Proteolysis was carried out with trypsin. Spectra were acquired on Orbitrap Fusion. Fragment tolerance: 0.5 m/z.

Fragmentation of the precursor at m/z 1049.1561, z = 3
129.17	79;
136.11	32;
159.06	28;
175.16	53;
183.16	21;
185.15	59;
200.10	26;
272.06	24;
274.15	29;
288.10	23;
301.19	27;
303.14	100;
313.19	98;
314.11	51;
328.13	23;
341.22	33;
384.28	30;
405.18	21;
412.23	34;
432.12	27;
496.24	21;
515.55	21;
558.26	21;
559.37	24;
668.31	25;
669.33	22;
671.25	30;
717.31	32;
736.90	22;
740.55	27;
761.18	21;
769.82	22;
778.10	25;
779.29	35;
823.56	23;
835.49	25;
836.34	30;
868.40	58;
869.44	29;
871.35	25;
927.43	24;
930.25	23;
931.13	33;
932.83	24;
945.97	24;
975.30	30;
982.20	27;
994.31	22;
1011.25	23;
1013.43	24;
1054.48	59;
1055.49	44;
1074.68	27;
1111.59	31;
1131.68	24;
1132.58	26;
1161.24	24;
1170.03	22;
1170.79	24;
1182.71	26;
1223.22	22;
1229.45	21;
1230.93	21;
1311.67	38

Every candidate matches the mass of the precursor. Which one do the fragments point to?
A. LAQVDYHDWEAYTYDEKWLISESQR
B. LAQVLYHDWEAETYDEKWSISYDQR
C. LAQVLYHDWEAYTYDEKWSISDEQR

LAQVLYHDWEAETYDEKWSISYDQR, candidate B.

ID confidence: very high, 99%
Peak annotations:
imm. Y: 136.11
imm. W: 159.06
y1: 175.16
b2: 185.15
y2: 303.14
b3: 313.19
a4: 384.28
b4: 412.23
y5: 668.31
b13-H2O++: 769.82
b13++: 779.29
y7: 868.40
y7 isotope: 869.44
y15++: 945.97
y8: 1054.48
y8 isotope: 1055.49
y18++: 1161.24
y9: 1182.71
y19++: 1229.45
y10: 1311.67